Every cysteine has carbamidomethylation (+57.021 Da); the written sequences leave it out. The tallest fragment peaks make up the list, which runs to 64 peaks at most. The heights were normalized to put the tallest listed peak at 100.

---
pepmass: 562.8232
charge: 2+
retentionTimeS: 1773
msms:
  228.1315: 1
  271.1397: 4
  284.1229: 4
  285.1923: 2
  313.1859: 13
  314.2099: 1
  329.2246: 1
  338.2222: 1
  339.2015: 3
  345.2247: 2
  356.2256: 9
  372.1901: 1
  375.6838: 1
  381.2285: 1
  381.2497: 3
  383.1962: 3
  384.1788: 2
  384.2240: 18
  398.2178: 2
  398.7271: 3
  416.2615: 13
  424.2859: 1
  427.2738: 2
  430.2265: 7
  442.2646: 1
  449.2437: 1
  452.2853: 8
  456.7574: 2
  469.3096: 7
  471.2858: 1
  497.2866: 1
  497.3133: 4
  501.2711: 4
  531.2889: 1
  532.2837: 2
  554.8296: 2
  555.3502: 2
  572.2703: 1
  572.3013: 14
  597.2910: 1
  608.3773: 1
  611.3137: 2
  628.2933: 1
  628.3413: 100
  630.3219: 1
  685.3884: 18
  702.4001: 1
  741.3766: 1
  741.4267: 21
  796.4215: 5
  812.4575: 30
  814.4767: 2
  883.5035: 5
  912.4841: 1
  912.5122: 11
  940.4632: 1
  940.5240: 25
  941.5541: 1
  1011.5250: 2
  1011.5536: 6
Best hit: LAGAAIPDAVAR - 0.99
Error: -2.8 ppm
Intensity explained: 65%
Cleavages seen: 9 of 11
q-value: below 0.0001
Source protein: 2-dehydro-3-deoxygluconokinase (CCNA_01110, A0A0H3C5K3)
Position in protein: 271-282
Neutral mass: 1123.632 Da
Order taken from the database: V10-R12
Interpreted peaks: 271.1397 (int(AGAA)), 284.1229 (int(PDA)), 285.1923 (a4), 313.1859 (b4), 345.2247 (y3), 384.2240 (b5), 398.2178 (y8-NH3^2), 416.2615 (y4), 497.3133 (b6), 531.2889 (y5), 611.3137 (y6-NH3), 628.3413 (y6), 741.4267 (y7), 812.4575 (y8), 883.5035 (y9), 940.5240 (y10), 1011.5536 (y11)

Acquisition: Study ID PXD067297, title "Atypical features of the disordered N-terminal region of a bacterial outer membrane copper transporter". Origin (species): Caulobacter vibrioides NA1000. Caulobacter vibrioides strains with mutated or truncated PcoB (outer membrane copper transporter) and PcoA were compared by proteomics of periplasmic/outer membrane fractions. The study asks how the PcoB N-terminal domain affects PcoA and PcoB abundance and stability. Recorded for this sample: strain: NA1000; medium: PYE. Proteolysis was carried out with trypsin. The instrument used was timsTOF Pro.